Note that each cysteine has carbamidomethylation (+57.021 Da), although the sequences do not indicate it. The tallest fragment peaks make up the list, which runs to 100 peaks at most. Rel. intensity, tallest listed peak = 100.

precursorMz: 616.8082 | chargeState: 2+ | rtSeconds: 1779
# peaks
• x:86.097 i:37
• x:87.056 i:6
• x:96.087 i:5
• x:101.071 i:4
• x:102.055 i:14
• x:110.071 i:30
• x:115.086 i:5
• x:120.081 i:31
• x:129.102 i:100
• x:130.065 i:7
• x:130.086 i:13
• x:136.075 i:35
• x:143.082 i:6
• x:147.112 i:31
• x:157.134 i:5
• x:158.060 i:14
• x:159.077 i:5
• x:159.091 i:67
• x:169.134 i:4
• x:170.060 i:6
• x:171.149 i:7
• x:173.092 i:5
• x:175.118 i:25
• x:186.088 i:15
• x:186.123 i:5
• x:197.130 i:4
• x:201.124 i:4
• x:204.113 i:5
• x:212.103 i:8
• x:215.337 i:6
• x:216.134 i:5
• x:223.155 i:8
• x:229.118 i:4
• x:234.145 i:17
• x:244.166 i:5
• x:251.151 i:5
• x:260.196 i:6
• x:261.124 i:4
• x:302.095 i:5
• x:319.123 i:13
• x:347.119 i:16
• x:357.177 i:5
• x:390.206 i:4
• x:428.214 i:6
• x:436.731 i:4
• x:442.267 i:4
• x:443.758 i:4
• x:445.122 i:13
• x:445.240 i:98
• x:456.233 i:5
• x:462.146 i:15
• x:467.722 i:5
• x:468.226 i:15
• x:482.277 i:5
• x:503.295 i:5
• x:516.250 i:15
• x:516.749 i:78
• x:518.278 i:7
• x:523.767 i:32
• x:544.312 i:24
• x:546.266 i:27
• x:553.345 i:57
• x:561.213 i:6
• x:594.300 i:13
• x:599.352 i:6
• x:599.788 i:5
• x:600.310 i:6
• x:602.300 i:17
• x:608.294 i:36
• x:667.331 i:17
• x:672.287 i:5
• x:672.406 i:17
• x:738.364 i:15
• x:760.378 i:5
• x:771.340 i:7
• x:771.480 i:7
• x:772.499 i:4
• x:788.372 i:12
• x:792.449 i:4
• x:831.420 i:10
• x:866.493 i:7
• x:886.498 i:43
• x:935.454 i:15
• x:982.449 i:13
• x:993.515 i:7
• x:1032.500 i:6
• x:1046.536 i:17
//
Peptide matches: {"WCDVKVPNSK": "very strong"}
Modifications: only the fixed ones
Formula: C54H85N15O16S
Theoretical neutral mass: 1231.6019 Da
Matched intensity: 47%
Cleavages seen: 8 of 9
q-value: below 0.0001
Measured neutral mass: 1231.602 Da
Identified fragments:
87.056,imm(N)
129.102,y1-18
130.086,y1-17
147.112,y1
159.091,imm(W)
216.134,y2-18
234.145,y2
319.123,a2
347.119,b2
428.214,y4-17
442.267,internal DVKV
443.758,y8(2+)
445.240,y4
462.146,b3
523.767,y9(2+)
544.312,y5
561.213,b4
608.294,precursor-17(2+)
672.287,b5-17
672.406,y6
760.378,a6
771.340,b6-17
771.480,y7
788.372,b6
886.498,y8
982.449,b8-17
1046.536,y9

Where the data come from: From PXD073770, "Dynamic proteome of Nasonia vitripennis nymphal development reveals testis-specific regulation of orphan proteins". The specimen is from Nasonia vitripennis. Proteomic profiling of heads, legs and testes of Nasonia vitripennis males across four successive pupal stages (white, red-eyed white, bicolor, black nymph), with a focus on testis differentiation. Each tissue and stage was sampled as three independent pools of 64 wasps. The peptides come from proteins digested with trypsin. Run on Q Exactive HF.